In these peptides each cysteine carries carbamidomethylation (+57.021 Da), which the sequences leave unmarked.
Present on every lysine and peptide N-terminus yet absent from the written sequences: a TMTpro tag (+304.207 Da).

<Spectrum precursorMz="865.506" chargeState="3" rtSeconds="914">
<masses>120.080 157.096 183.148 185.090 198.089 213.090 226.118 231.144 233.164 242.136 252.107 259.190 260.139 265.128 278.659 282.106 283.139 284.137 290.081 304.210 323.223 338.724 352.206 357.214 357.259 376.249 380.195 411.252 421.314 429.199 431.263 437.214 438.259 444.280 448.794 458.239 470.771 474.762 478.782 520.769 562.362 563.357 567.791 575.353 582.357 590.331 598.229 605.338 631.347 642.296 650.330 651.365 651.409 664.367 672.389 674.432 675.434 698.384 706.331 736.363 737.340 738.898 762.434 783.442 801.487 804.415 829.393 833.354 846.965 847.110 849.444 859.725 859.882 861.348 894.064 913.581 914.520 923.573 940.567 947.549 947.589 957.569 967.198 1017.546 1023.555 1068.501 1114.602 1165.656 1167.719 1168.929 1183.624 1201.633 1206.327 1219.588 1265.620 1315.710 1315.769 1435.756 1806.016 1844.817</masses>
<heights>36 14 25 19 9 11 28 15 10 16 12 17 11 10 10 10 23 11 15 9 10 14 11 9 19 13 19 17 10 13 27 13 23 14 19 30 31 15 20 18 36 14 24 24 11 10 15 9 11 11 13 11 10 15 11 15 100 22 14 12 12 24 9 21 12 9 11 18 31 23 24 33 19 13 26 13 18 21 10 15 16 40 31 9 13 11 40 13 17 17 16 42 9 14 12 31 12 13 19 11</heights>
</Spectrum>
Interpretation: GTVLPQGPLLLSPSSLFSALHR
Confidence: 0.90
Modifications: only the fixed ones | Calculated mass: 2593.4916 Da | Cleavages seen: 6 of 21 | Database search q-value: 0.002 | Protein match: Phosphatidate phosphatase LPIN1 (LPIN1, Q14693) | Location: 744-765 | Organism: Homo sapiens | Measured neutral mass: 2593.496 Da | Order not shown by the fragments: G1-L4, P5-G7, P8-L9, S14-R22
What each peak is: 120.080 = immonium F, 283.139 = int(PQG), 380.195 = int(PQGP), 675.434 = b4, 762.434 = y14-NH3²⁺, 957.569 = b7, 1017.546 = y9, 1114.602 = y10, 1167.719 = b9, 1183.624 = y11-H2O, 1201.633 = y11

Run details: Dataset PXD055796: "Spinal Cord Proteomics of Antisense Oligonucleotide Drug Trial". The sample comes from Homo sapiens. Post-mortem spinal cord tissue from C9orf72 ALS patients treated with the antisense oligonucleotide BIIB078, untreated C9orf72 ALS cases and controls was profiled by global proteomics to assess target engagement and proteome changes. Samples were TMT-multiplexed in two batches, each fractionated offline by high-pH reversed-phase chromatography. Sample details: run type: fraction series; material: spinal cord tissue; extract: high-pH reversed-phase peptide fraction; fraction: 55. Protein cleavage by trypsin. Fragmentation: HCD; instrument: Orbitrap Astral.